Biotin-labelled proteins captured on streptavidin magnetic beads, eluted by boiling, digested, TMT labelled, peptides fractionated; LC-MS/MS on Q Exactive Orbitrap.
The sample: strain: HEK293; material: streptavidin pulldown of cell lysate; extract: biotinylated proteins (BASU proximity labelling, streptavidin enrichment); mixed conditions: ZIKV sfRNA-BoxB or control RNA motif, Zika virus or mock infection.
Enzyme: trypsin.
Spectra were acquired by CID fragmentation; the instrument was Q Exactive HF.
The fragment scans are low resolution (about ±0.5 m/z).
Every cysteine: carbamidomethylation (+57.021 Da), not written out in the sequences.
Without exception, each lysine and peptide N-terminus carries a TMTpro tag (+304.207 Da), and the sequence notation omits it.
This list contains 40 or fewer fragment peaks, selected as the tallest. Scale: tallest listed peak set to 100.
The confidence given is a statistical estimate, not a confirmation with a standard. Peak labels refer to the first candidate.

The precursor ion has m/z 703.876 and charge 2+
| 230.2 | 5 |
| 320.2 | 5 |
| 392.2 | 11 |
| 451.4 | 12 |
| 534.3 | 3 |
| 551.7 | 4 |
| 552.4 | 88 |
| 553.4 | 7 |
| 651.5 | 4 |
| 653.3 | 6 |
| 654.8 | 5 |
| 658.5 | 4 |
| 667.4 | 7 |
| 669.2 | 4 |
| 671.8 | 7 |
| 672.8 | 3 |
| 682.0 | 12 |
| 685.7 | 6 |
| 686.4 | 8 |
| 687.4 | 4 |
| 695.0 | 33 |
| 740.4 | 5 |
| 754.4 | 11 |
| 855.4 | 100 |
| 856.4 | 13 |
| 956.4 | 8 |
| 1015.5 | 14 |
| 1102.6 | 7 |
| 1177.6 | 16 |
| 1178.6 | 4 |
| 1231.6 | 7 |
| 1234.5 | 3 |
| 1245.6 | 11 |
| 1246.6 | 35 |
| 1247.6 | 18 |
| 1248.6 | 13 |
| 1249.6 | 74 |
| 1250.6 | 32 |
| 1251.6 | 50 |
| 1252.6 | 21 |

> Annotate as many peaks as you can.
y1+: 451.4
y2+: 552.4
y3+: 667.4
y4+: 754.4
y6+: 1015.5
b1+: 392.2
b3+: 653.3
b4+: 740.4
b6+: 956.4
y5+ or b5+: 855.4
precursor-H2O++: 695.0
y2+ 13C: 553.4

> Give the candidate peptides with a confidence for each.
1. SCTSDTK [0.99]

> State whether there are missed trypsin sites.
It has none.

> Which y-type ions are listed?
y1, y2, y3, y4 and y6.

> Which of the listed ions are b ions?
b1, b3, b4 and b6.